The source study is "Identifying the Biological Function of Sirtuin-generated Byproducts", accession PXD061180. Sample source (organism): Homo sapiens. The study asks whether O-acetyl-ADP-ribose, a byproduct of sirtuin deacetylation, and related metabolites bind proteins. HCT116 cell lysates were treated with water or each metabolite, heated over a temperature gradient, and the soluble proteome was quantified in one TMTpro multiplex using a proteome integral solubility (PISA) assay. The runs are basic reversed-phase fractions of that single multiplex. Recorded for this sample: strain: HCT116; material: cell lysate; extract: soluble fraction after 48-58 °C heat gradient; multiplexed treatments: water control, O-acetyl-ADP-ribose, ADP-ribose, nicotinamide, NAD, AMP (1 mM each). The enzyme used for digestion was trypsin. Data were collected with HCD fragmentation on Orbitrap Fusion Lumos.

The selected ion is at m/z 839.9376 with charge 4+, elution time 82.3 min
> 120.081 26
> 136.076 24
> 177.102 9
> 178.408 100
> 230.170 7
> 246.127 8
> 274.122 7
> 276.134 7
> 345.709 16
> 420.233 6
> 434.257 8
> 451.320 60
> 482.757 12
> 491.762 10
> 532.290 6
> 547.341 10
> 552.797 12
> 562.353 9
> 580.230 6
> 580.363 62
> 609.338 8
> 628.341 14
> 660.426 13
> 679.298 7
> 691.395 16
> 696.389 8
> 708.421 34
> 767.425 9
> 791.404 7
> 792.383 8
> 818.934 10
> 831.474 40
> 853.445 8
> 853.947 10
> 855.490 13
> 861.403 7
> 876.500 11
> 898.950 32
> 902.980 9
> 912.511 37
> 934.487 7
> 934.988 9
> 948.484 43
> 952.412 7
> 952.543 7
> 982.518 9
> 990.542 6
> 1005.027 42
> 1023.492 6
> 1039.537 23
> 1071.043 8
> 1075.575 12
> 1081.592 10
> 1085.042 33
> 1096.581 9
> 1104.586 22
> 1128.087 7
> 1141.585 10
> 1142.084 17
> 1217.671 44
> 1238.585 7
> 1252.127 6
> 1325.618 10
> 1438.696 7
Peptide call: [TMTpro]-EILTDNNIPHGQC[Carbamidomethyl]VIC[Carbamidomethyl]LYGFQEK[TMTpro]
ID confidence: 99%
PTMs: a TMTpro tag on the N-terminus, carbamidomethylation on C13, carbamidomethylation on C16 and a TMTpro tag on K23
Share of listed intensity explained: 60%
Backbone bonds with an ion: 18 of 22
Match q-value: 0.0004
Protein match: E3 ubiquitin-protein ligase RNF25 (RNF25, Q96BH1)
Protein's organism: Homo sapiens
Observed mass: 3355.721 Da
Peak identities: 580.363 is y2, 451.320 is y1, 1217.671 is b8, 948.484 is b14++, 1005.027 is b15++, 912.511 is y5, 708.421 is y3, 1085.042 is b16++, 898.950 is b13++, 120.081 is immonium F, 136.076 is immonium Y, 1104.586 is b7, 1142.084 is b17++ M+1, 691.395 is y3-NH3, 345.709 is y3-H2O++, 855.490 is y4, 660.426 is b3, 1075.575 is y6, 876.500 is b5, 818.934 is b12++, 1141.585 is b17++, 547.341 is b2, 562.353 is y2-H2O, 246.127 is IC[Carbamidomethyl]-CO internal, 434.257 is b1, 679.298 is PHGQC[Carbamidomethyl]V internal, 274.122 is IC[Carbamidomethyl] internal, 276.134 is FQ internal, 990.542 is b6, 580.230 is PHGQC[Carbamidomethyl] internal
Looks chimeric with: [TMTpro]-DLYANTVLSGGTTMYPGIADR (3+, m/z 840.43): 628.341 is y6, 696.389 is b3, 767.425 is b4, 791.404 is y7, 982.518 is b6, 1023.492 is y9, 1081.592 is b7, 1238.585 is y12, 1325.618 is y13, 1438.696 is y14